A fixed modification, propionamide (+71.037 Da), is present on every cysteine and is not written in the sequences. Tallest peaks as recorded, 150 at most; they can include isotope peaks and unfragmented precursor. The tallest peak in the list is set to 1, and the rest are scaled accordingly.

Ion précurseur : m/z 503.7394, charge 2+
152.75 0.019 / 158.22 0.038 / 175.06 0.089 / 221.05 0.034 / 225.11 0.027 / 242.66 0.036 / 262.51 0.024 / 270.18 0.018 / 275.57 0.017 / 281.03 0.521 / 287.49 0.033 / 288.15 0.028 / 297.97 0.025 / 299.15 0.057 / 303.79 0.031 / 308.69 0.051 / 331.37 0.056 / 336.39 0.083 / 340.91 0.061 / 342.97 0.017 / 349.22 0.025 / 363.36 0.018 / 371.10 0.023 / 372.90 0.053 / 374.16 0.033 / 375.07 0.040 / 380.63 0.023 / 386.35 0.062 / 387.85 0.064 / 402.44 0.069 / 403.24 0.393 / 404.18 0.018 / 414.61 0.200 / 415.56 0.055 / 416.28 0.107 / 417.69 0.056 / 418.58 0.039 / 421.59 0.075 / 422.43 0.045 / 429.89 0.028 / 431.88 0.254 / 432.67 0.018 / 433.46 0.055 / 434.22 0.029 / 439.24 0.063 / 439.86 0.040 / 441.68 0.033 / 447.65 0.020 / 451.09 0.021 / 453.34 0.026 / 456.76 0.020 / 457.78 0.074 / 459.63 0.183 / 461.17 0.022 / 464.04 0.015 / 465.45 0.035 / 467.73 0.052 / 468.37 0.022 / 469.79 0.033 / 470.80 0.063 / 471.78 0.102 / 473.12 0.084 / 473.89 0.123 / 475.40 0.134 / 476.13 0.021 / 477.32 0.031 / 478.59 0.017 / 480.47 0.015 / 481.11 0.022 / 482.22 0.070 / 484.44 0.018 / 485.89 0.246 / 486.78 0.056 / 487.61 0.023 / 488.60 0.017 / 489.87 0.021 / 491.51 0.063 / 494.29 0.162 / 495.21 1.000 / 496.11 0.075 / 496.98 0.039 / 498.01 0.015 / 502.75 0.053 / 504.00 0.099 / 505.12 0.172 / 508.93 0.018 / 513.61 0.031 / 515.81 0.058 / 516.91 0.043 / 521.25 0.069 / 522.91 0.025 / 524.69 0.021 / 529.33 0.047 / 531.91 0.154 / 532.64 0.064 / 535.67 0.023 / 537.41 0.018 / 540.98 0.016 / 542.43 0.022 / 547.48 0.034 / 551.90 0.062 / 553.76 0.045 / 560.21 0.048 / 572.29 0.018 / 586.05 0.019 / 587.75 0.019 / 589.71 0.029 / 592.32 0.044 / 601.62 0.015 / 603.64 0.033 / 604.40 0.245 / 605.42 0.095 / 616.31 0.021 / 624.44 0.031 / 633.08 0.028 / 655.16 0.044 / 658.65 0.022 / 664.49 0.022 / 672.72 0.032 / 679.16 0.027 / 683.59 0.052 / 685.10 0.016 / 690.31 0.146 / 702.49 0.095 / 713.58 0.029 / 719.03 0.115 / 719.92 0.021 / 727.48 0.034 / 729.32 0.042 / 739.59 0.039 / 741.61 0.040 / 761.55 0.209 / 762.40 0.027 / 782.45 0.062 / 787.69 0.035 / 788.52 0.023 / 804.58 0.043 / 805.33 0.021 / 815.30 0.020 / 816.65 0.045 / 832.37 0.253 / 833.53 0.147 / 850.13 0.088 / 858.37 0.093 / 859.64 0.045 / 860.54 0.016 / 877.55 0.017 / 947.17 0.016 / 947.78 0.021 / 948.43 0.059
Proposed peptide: RMDETGAAR (prob. 0.99)
Mods: none
Formula: C38H67N15O15S
Mass error: -1.9 ppm
Share of listed intensity explained: 18%
Bond coverage: 6 of 8
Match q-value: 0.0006
Protein: glycine dehydrogenase (aminomethyl-transferring) (gcvPB, A0ABQ0E8X6)
Taxon: Desulfovibrio falkowii
What each peak is:
| m/z | ion |
|---|---|
| 175.06 | y_1 |
| 288.15 | b_2 |
| 403.24 | b_3 |
| 404.18 | b_3 M+1 |
| 475.40 | y_5 |
| 604.40 | y_6 |
| 605.42 | y_6 M+1 |
| 616.31 | b_5-NH3 |
| 690.31 | b_6 |
| 761.55 | b_7 |
| 762.40 | b_7 M+1 |
| 832.37 | b_8 |
| 833.53 | b_8 M+1 |

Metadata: Organism(s): Desulfovibrio falkowii. Sample conditions: strain: G11 (DSM 7057); material: cells; medium: heterotrophic (acetate/H2/CO2/sulphate); time: late exponential phase. The sample was digested using trypsin. Instrument: LTQ Orbitrap; fragmentation: CID. The fragment scans are low resolution (about ±0.5 m/z).